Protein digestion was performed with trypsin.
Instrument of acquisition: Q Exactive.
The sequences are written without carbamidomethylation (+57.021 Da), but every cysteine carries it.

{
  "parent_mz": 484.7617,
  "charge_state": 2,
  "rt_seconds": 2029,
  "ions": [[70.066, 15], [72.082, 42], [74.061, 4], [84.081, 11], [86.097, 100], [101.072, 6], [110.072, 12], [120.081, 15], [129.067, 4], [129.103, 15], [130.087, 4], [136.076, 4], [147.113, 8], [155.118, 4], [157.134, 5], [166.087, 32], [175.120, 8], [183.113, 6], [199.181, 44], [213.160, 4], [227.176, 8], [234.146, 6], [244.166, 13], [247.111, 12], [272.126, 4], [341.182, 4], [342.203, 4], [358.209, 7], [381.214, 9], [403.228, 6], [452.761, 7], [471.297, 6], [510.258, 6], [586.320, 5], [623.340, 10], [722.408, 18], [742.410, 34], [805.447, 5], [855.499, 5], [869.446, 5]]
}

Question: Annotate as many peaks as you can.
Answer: y1 147.113, y2 234.146, y3 381.214, y4 510.258, y5 623.340, y6 722.408, y7 869.446, b2 247.111, y1-H2O 129.103, y1-NH3 130.087, y7-CH4SO 805.447, b2-CH4SO 183.113, precursor-CH4SO^2 452.761, internal VL 213.160, internal VLE 342.203, V immonium 72.082, K-NH3 immonium 84.081, L/I immonium 86.097, F immonium 120.081

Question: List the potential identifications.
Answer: VM[Oxidation]VLEFSK
Est. probability: 0.99
Likely co-fragmented peptide: IIGVDINPK, charge 2, m/z 484.79; its peaks: b2 227.176, y2 244.166, y3 358.209, y4 471.297, y5 586.320, y7 742.410, y8 855.499